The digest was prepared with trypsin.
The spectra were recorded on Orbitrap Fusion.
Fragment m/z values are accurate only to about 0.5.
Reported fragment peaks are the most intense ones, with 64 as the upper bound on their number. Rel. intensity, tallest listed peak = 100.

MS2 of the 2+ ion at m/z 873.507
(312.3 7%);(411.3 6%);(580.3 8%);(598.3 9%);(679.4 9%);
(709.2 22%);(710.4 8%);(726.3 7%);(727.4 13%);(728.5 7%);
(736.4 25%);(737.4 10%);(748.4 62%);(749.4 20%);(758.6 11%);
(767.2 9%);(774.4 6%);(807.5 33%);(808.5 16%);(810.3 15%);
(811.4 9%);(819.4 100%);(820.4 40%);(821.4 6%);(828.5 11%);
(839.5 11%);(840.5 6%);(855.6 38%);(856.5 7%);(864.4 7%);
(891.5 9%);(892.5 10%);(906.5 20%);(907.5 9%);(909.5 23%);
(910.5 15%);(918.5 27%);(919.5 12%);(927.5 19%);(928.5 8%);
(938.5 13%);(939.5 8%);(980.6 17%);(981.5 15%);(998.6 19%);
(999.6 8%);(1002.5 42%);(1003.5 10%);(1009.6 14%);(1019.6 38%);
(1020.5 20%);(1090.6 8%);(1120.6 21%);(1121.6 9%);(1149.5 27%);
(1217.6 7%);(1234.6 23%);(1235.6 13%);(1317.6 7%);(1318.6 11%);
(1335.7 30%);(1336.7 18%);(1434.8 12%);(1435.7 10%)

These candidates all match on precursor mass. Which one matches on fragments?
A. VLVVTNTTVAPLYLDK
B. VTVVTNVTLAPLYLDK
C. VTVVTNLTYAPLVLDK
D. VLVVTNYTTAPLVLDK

A, sequence VLVVTNTTVAPLYLDK.

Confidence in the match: secure
Peak identities: 819.4 is y7, 748.4 is y6, 820.4 is y7+i, 1019.6 is y9, 1335.7 is y12, 918.5 is y8, 909.5 is b9-H2O, 1234.6 is y11, 1120.6 is y10, 1020.5 is y9+i, 749.4 is y6+i, 927.5 is b9, 998.6 is b10, 1336.7 is y12+i, 980.6 is b10-H2O, 727.4 is b7, 1235.6 is y11+i, 919.5 is y8+i, 1434.8 is y13, 758.6 is y14-H2O^2, 828.5 is b8, 1318.6 is y12-NH3, 1435.7 is y13+i, 1121.6 is y10+i, 598.3 is a6, 999.6 is b10+i, 928.5 is b9+i, 864.4 is precursor-H2O^2, 1217.6 is y11-NH3, 312.3 is b3, 728.5 is b7+i, 1317.6 is y12-H2O, 411.3 is b4